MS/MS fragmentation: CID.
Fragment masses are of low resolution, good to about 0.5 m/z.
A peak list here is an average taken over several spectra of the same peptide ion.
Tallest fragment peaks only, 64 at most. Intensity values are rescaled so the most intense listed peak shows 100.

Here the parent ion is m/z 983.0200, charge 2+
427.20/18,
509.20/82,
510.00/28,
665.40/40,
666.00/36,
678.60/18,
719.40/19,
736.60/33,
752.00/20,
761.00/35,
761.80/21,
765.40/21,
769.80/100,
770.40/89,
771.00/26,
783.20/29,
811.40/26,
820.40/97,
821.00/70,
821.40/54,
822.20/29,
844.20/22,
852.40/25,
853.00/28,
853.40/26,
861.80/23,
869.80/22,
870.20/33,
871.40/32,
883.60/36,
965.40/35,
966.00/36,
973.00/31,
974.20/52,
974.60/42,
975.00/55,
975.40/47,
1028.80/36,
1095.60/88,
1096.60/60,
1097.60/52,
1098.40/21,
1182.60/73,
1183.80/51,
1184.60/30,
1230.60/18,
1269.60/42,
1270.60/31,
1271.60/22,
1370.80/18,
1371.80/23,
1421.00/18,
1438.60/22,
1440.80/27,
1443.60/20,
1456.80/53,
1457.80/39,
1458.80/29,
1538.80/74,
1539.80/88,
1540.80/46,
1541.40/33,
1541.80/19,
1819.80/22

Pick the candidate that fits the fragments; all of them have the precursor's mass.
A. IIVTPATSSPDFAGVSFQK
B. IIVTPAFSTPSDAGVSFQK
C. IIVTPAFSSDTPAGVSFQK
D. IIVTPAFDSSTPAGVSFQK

Option A.

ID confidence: secure, 99%
Assignments:
b4	427.20
y4	509.20
y6	665.40
y7-NH3	719.40
y7	736.60
b8-H2O	765.40
y16-H2O^2	811.40
y16^2	820.40
y17^2	870.20
y8	883.60
p-H2O^2	974.20
p-NH3^2	975.00
y10	1095.60
y10 iso1	1096.60
y11	1182.60
y12	1269.60
y12 iso1	1270.60
y13	1370.80
b15	1456.80
b15 iso1	1457.80
y15	1538.80
y15 iso1	1539.80